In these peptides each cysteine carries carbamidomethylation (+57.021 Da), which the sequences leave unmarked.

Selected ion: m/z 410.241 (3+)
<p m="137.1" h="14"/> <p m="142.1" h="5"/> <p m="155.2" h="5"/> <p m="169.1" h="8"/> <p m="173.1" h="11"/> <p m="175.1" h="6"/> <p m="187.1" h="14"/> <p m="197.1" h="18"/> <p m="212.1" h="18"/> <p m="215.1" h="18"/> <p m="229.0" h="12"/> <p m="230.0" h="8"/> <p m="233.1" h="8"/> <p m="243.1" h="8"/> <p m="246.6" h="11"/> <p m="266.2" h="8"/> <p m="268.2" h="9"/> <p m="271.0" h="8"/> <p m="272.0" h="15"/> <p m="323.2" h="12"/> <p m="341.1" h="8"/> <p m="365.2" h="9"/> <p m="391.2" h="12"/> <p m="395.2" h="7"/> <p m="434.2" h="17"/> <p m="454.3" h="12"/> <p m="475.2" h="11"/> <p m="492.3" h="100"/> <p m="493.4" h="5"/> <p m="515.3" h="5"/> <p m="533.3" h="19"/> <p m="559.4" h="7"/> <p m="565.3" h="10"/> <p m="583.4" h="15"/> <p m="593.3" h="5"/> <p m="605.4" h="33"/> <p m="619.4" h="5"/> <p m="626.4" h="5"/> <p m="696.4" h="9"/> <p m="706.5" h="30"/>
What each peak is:
155.2 → y1
212.1 → y2
341.1 → y3
454.3 → y4
583.4 → y5
696.4 → y6
266.2 → b2
434.2 → b4
533.3 → b5
137.1 → y1-H2O
323.2 → y3-H2O
565.3 → y5-H2O
515.3 → b5-H2O
ID: K(+8)EPAVLELEGK(+8)
How sure: 99%
Other candidates: -
Modified residues: a heavy SILAC label on K1 and a heavy SILAC label on K11
Explained intensity: 28%
Bond coverage: 8 of 10
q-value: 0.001
Taxon: Homo sapiens
Precursor neutral mass: 1227.701 Da
Residues whose order the peaks leave open: K1-E2, P3-A4

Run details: Organism: Homo sapiens. Sample details: strain: HEK293 Flp-In T-REx; material: whole cell lysate; medium: SILAC DMEM high glucose with 10% dialyzed FBS; time: 72 h after siRNA transfection; silac mix: TRABD siRNA versus non-targeting siRNA. The sample was digested using trypsin. Instrument used: Orbitrap Ascend. Fragmentation used: HCD. Expect fragment mass errors of up to 0.5 m/z.